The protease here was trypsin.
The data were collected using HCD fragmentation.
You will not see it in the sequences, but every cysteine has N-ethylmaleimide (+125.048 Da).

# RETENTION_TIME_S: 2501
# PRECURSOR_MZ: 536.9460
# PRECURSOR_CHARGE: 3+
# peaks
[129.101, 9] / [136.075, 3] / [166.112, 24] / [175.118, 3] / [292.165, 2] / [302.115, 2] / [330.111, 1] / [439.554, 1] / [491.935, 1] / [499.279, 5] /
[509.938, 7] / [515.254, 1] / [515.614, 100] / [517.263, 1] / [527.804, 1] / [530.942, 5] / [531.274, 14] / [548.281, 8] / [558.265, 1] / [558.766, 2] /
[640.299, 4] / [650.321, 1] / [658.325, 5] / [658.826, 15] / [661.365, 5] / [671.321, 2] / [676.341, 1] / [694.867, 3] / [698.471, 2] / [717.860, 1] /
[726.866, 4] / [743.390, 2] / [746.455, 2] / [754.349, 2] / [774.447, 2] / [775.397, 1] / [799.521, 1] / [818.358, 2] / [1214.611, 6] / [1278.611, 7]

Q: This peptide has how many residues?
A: Residues: 12.

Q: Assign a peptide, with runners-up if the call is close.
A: RYLDLIM[Oxidation]NQDRR
Confidence in the match: 0.99

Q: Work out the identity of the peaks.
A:
mz,ion
515.614,precursor-CH4SO^3
166.112,y2^2
531.274,y8^2
548.281,b4
1278.611,b10
1214.611,b10-CH4SO
530.942,precursor-H2O^3
661.365,b5
499.279,y8-CH4SO^2
726.866,y11^2
136.075,imm. Y
694.867,y11-CH4SO^2
175.118,y1
774.447,b6
746.455,a6
671.321,y5-NH3
818.358,y6-NH3
717.860,b11^2

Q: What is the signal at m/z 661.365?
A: Peak m/z 661.365 -> b5: the first 5 residues (RYLDL), charge 1+.

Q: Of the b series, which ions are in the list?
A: b4, b5, b6, b10 and b11.

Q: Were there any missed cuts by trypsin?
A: 2, located after R1 and R11.